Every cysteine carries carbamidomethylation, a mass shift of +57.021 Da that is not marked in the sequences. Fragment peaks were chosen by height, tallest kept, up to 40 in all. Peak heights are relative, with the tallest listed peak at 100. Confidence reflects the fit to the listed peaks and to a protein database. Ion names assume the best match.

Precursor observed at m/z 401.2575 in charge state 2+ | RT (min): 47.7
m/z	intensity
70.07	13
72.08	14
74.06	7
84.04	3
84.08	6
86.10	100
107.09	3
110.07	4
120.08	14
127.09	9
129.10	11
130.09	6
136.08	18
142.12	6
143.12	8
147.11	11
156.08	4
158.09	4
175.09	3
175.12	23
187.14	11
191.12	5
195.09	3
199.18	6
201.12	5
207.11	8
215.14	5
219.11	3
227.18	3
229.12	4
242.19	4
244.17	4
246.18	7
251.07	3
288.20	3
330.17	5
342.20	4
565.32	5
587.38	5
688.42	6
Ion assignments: 147.11 -> y1 +K, 587.38 -> y5, 688.42 -> y6 +T, 215.14 -> b2 +LT, 330.17 -> b3 +D, 129.10 -> y1-H2O, 130.09 -> y1-NH3, 242.19 -> y2-H2O, 187.14 -> a2, 201.12 -> int DL-CO, 229.12 -> int DL, 72.08 -> immonium V, 74.06 -> immonium T, 84.08 -> immonium K-NH3, 86.10 -> immonium L/I
Matches: {"LTDLVIK": "very weak", "LTLDLVK": "very weak"}
More than one sequence is compatible with the scan.
Measured neutral mass: 800.500 Da

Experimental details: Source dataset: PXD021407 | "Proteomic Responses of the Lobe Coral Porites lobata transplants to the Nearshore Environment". The biological source of the sample is Porites lobata. Reciprocal transplant experiment with lobe coral colonies from a polluted nearshore site and a less polluted offshore site, testing whether the populations are locally adapted. Fragments of three colonies per population were back- or cross-transplanted for 30 days (4 origin-by-site treatments) and the coral host proteome was compared. Sample details: material: coral fragment; extract: host S9 post-mitochondrial protein fraction, tryptic digest. The proteins had been digested by trypsin. The instrument was Q Exactive, and the fragmentation method was HCD.